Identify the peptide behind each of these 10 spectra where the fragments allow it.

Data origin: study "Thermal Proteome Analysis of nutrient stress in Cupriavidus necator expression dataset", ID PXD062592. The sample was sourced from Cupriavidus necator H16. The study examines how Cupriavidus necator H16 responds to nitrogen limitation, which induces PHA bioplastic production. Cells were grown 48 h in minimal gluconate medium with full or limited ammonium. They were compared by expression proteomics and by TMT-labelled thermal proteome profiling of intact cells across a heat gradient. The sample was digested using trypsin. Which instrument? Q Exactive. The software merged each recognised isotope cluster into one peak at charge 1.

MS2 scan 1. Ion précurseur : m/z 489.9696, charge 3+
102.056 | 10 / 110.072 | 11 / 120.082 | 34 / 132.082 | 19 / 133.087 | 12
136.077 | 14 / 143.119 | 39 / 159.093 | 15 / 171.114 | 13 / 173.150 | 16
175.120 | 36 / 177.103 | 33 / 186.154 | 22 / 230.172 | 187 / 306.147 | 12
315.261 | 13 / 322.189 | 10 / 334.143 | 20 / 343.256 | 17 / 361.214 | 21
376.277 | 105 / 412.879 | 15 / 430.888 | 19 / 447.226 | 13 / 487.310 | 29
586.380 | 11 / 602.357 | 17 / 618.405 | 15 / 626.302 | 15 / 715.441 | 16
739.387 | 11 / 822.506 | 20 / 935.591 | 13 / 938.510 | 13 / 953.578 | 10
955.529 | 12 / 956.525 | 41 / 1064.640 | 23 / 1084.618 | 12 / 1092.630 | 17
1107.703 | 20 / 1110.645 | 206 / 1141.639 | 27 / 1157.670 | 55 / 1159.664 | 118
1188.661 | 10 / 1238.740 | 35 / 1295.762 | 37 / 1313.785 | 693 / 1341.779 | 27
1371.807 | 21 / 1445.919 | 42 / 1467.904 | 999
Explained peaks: none
ID: no reliable match

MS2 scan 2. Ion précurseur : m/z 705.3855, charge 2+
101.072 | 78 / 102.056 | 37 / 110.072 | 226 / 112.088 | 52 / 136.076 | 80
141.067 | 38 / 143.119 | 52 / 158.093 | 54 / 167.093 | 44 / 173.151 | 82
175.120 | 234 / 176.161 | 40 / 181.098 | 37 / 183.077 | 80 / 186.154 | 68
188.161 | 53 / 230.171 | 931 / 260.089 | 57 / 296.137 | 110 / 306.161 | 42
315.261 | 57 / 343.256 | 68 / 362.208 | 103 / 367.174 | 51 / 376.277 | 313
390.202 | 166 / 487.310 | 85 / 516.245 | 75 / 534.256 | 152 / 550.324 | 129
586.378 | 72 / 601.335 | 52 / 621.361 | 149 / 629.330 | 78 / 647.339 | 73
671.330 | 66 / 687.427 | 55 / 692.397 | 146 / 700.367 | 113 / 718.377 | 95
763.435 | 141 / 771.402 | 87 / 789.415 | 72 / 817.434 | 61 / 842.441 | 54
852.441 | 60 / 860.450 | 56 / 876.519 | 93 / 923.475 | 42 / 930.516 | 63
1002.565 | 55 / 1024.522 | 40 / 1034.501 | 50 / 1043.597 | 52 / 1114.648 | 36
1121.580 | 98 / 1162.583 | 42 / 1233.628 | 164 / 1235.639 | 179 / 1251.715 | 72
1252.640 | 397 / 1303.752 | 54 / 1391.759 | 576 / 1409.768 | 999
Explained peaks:
y1 +R	175.120
y6	817.434
y7 +L	930.516
y8 +L	1043.597
y9 +A	1114.648
y10 +H	1251.715
b3 +TGH	296.137
b4 +A	367.174
b11	1235.639
y1-NH3	158.093
b2-H2O	141.067
precursor	1409.768
immonium Q	101.072
immonium H	110.072
immonium R-NH3	112.088
immonium Y	136.076
ID: TGHALLHTLYQR
Certainty: 0.75
Lower-ranked matches: none

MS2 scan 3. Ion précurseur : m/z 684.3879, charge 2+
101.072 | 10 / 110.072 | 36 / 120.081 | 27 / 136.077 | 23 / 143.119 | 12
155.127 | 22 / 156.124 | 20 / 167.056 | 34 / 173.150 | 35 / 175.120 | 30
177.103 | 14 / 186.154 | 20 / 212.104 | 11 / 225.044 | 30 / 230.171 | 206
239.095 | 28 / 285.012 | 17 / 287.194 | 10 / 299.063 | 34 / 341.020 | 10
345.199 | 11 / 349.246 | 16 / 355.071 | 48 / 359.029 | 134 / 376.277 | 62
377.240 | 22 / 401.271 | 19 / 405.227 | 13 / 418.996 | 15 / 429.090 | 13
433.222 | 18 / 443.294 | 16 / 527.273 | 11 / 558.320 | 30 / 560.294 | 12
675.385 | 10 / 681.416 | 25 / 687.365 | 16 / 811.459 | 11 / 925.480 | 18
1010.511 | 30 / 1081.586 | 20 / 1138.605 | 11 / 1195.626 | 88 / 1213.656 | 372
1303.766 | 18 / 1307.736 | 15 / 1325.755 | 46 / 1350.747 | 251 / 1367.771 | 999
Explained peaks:
y1 +K[+229.1629]	376.277
y4 +GFT	681.416
y6 +DE	925.480
y7 +R	1081.586
b1 +[+229.1629]-G	287.194
b2 +R	443.294
b3 +D	558.320
b4 +E	687.365
precursor-H2O++	675.385
precursor	1367.771
immonium F	120.081
whole tag	230.171
ID: [+229.1629]-GRDEGFTK[+229.1629]
Certainty: 0.60
Lower-ranked matches: none

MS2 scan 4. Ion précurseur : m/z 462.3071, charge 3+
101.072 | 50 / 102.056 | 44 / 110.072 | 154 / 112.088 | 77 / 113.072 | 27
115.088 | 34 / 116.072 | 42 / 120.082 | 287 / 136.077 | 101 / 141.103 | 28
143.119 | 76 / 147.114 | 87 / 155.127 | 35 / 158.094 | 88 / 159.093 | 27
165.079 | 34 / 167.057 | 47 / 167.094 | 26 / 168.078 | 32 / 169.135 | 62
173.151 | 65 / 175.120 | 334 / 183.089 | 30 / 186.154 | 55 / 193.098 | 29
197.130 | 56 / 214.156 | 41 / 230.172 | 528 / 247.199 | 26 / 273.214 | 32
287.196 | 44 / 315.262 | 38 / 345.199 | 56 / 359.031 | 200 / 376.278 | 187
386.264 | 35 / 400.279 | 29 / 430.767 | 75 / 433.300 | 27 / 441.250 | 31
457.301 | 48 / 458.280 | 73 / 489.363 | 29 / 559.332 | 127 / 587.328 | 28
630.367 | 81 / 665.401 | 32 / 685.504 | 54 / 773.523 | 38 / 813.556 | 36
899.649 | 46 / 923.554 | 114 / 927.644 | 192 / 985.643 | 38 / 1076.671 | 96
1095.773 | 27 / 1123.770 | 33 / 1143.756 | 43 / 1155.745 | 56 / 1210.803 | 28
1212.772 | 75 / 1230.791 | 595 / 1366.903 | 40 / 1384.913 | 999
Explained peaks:
y1 +R	175.120
y4 +PVS	458.280
y7 +GIK[+229.1629]	985.643
b1 +[+229.1629]-G	287.196
b2 +I	400.279
b3 +G	457.301
b5 +IK[+229.1629]	927.644
b7 +PV	1123.770
b8 +S	1210.803
y1-NH3	158.094
y4-NH3	441.250
a5	899.649
a7	1095.773
precursor	1384.913
immonium R-NH3	112.088
whole tag	230.172
ID: [+229.1629]-GIGIK[+229.1629]PVSR
Certainty: 0.99
Lower-ranked matches: none
Protein: Isocitrate dehydrogenase [NADP] (icd1, Q0K790)

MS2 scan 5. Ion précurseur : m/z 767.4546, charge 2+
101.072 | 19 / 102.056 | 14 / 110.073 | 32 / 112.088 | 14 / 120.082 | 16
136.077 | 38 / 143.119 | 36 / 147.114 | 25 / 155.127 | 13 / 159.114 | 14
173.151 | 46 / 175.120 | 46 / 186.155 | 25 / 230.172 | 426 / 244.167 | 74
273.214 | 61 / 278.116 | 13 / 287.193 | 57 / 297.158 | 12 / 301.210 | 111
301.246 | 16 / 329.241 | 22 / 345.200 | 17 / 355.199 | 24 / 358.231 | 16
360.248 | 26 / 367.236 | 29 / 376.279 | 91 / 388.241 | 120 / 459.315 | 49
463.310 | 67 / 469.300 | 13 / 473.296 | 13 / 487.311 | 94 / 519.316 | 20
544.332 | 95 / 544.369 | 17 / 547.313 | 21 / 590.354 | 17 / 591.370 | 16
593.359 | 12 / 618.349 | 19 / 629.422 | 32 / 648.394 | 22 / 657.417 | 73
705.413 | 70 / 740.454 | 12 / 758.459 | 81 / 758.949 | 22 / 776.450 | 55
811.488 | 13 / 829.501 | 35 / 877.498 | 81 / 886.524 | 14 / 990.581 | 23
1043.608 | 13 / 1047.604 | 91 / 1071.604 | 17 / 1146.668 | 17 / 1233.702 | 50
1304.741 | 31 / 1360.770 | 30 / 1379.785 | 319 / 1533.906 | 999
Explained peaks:
y1 +K[+229.1629]	376.279
y2 +S	463.310
y3 +Q	591.370
y4 +G	648.394
y5 +G	705.413
y6 +A	776.450
y7 +T	877.498
y8 +L	990.581
y9 +G	1047.604
y10 +V	1146.668
y11 +S	1233.702
b1 +[+229.1629]-A	301.210
b2 +S	388.241
b3 +V	487.311
b4 +G	544.332
b5 +L	657.417
b6 +T	758.459
b7 +A	829.501
b8 +G	886.524
b10 +GQ	1071.604
b3-H2O	469.300
b6-H2O	740.454
b7-H2O	811.488
a1	273.214
a2	360.248
a3	459.315
a5	629.422
a10	1043.608
precursor-NH3++	758.949
precursor	1533.906
immonium Q	101.072
whole tag	230.172
ID: [+229.1629]-ASVGLTAGGQSK[+229.1629]
Certainty: 0.99
Lower-ranked matches: none
Protein: Ysc84 actin-binding domain-containing protein (H16_A0495, Q0KEC6)

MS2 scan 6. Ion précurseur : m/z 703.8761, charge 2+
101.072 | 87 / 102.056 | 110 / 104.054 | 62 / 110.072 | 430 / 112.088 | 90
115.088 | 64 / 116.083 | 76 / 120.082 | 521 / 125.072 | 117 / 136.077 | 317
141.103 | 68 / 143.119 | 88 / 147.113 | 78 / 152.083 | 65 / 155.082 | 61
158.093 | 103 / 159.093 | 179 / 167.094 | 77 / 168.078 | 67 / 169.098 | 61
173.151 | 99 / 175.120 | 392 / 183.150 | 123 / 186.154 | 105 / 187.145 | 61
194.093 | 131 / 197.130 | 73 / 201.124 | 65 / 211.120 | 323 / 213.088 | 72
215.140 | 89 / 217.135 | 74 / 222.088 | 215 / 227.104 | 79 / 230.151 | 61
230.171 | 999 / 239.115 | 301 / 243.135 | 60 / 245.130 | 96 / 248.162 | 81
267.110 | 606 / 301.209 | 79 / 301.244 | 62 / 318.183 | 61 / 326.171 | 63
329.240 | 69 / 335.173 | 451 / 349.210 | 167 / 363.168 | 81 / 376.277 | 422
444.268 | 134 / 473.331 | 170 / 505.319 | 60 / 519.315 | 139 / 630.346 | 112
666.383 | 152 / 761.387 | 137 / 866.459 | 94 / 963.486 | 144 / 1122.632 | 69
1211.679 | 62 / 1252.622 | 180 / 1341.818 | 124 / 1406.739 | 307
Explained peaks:
y1 +R	175.120
y7	963.486
b1 +[+229.1629]-V	329.240
b2 +D	444.268
b3 +W	630.346
b4 +M	761.387
y1-NH3	158.093
a1	301.244
immonium M	104.054
immonium R-NH3	112.088
immonium F	120.082
immonium W	159.093
whole tag	230.171
ID: [+229.1629]-VDWMPFLNR
Certainty: 0.55
Lower-ranked matches: none

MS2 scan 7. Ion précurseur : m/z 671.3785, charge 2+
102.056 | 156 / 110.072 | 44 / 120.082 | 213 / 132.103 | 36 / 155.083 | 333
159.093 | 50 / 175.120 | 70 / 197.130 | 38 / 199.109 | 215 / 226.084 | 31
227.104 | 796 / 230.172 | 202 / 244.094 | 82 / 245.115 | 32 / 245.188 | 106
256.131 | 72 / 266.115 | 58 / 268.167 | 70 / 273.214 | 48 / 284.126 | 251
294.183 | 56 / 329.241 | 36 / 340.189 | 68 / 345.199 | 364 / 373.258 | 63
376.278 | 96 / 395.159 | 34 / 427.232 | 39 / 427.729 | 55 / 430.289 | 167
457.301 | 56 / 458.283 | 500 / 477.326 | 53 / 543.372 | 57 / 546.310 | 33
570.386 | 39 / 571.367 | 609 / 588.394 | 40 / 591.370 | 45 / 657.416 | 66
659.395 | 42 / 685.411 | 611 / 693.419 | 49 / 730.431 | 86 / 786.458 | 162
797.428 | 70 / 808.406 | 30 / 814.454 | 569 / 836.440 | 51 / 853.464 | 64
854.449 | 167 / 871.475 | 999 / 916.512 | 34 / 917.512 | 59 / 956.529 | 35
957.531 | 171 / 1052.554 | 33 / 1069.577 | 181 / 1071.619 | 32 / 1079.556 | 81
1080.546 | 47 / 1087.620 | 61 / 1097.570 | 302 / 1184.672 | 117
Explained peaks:
y1 +L	132.103
y2 +I	245.188
b1 +[+229.1629]-D	345.199
b2 +I	458.283
b3 +L	571.367
b4 +N	685.411
b5 +E	814.454
b6 +G	871.475
b8 +PE	1097.570
b5-NH3	797.428
b6-H2O	853.464
b6-NH3	854.449
b8-H2O	1079.556
b8-NH3	1080.546
a2	430.289
a3	543.372
a4	657.416
a5	786.458
a8	1069.577
int GP	155.083
int PE-CO	199.109
int NE-H2O	226.084
int PE	227.104
int NE	244.094
int EGP-H2O	266.115
int EGP	284.126
int PEI	340.189
immonium E	102.056
whole tag	230.172
ID: [+229.1629]-DILNEGPEIL
Certainty: 0.99
Lower-ranked matches: none

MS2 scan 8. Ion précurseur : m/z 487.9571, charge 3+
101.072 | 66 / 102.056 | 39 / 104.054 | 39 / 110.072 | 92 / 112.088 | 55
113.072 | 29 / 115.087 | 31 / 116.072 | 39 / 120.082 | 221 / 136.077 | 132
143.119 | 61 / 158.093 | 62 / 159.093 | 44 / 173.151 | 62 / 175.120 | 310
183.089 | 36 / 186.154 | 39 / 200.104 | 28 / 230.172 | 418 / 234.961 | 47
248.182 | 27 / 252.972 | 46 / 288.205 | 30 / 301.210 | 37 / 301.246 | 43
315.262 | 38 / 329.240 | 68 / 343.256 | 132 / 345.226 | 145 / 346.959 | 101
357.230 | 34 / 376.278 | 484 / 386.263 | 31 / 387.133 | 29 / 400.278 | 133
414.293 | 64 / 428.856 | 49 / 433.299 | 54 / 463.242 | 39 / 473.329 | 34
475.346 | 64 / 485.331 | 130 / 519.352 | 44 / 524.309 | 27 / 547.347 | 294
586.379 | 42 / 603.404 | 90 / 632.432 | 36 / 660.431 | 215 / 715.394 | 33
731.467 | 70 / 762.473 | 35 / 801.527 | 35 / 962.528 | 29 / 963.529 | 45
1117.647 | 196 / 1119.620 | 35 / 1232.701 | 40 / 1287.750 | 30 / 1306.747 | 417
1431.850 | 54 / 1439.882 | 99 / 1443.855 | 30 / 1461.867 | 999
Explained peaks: none
ID: unidentified

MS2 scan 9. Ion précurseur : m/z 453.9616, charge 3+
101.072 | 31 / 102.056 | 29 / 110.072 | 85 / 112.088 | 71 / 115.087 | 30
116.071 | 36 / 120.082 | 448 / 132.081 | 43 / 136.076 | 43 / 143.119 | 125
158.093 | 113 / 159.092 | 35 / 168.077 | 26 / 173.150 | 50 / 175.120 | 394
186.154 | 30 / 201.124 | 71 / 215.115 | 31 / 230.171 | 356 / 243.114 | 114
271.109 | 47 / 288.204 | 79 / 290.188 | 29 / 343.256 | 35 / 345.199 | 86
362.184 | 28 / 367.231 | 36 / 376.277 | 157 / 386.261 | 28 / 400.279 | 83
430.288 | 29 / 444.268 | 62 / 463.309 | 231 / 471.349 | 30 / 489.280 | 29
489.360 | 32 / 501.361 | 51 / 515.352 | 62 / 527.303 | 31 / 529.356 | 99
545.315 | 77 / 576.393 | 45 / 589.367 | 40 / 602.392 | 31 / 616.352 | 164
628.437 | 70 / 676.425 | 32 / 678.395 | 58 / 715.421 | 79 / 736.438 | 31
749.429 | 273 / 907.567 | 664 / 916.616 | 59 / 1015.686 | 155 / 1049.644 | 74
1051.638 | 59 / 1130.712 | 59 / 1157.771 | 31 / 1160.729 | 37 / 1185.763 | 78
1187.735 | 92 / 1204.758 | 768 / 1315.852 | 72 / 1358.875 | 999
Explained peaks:
y1 +R	175.120
y6	916.616
y7 +V	1015.686
b1 +[+229.1629]-D	345.199
b2 +V	444.268
b3 +T	545.315
b4 +A	616.352
b5 +V	715.421
b7 +LK[+229.1629]	1185.763
y1-NH3	158.093
y2-NH3	515.352
y3-NH3	628.437
b3-H2O	527.303
a7	1157.771
immonium R-NH3	112.088
whole tag	230.171
ID: [+229.1629]-DVTAVLK[+229.1629]R
Certainty: 0.99
Lower-ranked matches: none
Protein: Phosphoribosylformylglycinamidine cyclo-ligase (purM, Q0K769)

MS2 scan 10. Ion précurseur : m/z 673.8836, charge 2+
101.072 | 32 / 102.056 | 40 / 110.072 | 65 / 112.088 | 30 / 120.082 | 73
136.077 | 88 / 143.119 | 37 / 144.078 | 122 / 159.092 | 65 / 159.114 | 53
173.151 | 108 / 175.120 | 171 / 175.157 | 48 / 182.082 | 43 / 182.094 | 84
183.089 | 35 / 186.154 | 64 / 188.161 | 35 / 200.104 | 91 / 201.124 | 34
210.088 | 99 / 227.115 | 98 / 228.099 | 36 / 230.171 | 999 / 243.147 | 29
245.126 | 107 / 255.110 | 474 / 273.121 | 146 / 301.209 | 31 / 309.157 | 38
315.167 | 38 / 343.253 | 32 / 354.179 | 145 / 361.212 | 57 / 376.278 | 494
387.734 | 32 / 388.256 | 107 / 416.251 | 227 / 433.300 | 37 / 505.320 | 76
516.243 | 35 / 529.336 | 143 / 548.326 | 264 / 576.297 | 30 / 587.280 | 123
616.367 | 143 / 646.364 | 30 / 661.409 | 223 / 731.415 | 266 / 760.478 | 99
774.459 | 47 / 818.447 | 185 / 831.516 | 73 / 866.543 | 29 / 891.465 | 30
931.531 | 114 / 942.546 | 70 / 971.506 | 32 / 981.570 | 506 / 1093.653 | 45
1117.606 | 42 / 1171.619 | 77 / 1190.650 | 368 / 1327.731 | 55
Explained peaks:
y1 +K[+229.1629]	376.278
y2 +E	505.320
y4 +PE	731.415
y5 +S	818.447
y6 +L	931.531
b1 +[+229.1629]-W	416.251
b2 +L	529.336
b3 +S	616.367
b6 +PEE	971.506
a1	388.256
immonium E	102.056
immonium W	159.092
whole tag	230.171
ID: [+229.1629]-WLSPEEK[+229.1629]
Certainty: 0.90
Lower-ranked matches: none
Protein: Putative tartrate transporter (H16_A0742, Q0KDN1)